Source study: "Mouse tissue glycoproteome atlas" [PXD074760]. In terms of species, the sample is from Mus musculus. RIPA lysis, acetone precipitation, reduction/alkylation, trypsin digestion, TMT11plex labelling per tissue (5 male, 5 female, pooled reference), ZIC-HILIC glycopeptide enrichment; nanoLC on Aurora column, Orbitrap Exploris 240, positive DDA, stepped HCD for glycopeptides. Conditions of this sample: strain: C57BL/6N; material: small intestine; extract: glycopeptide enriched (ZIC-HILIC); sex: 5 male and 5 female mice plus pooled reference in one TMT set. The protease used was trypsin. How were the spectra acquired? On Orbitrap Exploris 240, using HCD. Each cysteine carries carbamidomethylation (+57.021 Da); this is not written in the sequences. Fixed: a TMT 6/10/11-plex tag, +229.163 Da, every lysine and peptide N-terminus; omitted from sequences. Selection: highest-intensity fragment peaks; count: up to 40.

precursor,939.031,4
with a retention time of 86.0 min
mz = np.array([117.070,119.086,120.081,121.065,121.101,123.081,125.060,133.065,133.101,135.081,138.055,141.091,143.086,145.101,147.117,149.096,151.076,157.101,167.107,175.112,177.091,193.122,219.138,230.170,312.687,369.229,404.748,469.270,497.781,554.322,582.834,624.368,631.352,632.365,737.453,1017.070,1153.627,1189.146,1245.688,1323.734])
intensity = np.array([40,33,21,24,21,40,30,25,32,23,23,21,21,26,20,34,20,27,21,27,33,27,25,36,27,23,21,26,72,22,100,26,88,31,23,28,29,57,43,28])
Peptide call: VSHALAEGLGVIACIGEKLDEREAGITEK [strong]
Share of listed intensity explained: 53% | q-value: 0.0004 | Source protein: Triosephosphate isomerase (Tpi1, P17751) | Position in protein: 114-142 | Taxon: Mus musculus
Identified fragments:
b10²⁺: 582.834
y9²⁺: 631.352
b8²⁺: 497.781
y17²⁺: 1189.146
y18²⁺: 1245.688
cleaved tag: 230.170
b11²⁺: 632.365
y16²⁺: 1153.627
y20²⁺: 1323.734
y14²⁺: 1017.070
b4²⁺: 312.687
b4: 624.368
b7²⁺: 469.270
b5: 737.453
b5²⁺: 369.229
b9²⁺: 554.322
b6²⁺: 404.748